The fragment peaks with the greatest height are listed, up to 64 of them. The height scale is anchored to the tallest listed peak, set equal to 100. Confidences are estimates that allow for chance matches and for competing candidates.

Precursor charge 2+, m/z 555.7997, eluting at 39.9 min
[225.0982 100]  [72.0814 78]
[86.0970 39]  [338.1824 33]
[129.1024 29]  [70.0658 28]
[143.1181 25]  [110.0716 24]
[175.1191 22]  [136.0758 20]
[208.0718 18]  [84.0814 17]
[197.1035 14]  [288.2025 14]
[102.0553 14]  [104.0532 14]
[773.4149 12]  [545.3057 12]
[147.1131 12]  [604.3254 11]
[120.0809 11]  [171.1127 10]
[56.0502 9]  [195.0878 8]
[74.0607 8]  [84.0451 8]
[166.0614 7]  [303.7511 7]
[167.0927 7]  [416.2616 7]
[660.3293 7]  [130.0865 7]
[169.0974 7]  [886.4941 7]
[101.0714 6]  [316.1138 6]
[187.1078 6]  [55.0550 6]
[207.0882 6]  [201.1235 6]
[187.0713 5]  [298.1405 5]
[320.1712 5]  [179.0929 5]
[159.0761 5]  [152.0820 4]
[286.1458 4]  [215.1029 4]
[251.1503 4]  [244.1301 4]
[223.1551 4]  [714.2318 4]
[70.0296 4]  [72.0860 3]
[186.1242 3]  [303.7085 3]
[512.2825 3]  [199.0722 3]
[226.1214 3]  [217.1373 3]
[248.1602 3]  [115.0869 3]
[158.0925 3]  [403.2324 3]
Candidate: SHLLDELQR, high
Modified residues: none
Elemental formula: C47H79N15O16
Calculated mass: 1109.5829 Da
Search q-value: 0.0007
Source protein: ABC transporter ATP-binding protein (FTRO_0070210, A0A3F3HC81)
Species: Fructobacillus tropaeoli
Stretches of unproven order: L7-Q8
Interpreted peaks:
[225.0982 100] [b2]  [72.0814 78] [?]
[86.0970 39] [L/I immonium]  [338.1824 33] [b3]
[129.1024 29] [?]  [70.0658 28] [?]
[143.1181 25] [?]  [110.0716 24] [H immonium]
[175.1191 22] [y1]  [136.0758 20] [?]
[208.0718 18] [?]  [84.0814 17] [?]
[197.1035 14] [a2]  [288.2025 14] [?]
[102.0553 14] [E immonium]  [104.0532 14] [?]
[773.4149 12] [y6]  [545.3057 12] [y4]
[147.1131 12] [?]  [604.3254 11] [?]
[120.0809 11] [?]  [171.1127 10] [?]
[56.0502 9] [?]  [195.0878 8] [?]
[74.0607 8] [?]  [84.0451 8] [E-18 immonium]
[166.0614 7] [?]  [303.7511 7] [?]
[167.0927 7] [?]  [416.2616 7] [y3]
[660.3293 7] [y5]  [130.0865 7] [?]
[169.0974 7] [?]  [886.4941 7] [y7]
[101.0714 6] [Q immonium]  [316.1138 6] [?]
[187.1078 6] [?]  [55.0550 6] [?]
[207.0882 6] [b2-18]  [201.1235 6] [?]
[187.0713 5] [?]  [298.1405 5] [?]
[320.1712 5] [b3-18]  [179.0929 5] [?]
[159.0761 5] [?]  [152.0820 4] [?]
[286.1458 4] [?]  [215.1029 4] [?]
[251.1503 4] [?]  [244.1301 4] [?]
[223.1551 4] [?]  [714.2318 4] [?]
[70.0296 4] [?]  [72.0860 3] [?]
[186.1242 3] [?]  [303.7085 3] [?]
[512.2825 3] [y8^2+]  [199.0722 3] [?]
[226.1214 3] [?]  [217.1373 3] [?]
[248.1602 3] [?]  [115.0869 3] [?]
[158.0925 3] [y1-17]  [403.2324 3] [?]

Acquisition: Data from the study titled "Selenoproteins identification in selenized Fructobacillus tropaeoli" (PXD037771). Sample origin: Fructobacillus tropaeoli. Recorded for this sample: strain: CRL 2034; material: cell-free extract; medium: MRSf; time: 24 h growth; extract: size-exclusion chromatography selenium peak fraction, trypsin digest. Enzyme: trypsin. Spectra from Q Exactive HF, fragmentation method HCD.